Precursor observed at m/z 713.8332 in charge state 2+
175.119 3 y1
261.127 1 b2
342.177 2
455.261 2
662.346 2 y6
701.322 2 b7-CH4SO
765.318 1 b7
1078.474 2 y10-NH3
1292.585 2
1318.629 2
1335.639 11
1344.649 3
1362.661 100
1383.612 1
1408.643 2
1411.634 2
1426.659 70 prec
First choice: M(+15.99)LAPQADEVTASR and a sodium ion in place of a proton (+21.982 Da), position not fixed by the fragments
Estimated probability: 0.40
Alternative assignments: none found
Precursor neutral mass: 1425.652 Da

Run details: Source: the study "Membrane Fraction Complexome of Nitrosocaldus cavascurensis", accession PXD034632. This sample is of Candidatus Nitrosocaldus cavascurensis origin. Proteins were digested with trypsin. The measurements were made on Q Exactive HF. Multiply charged fragments may be listed at their singly charged m/z, since the data were charge-deconvoluted.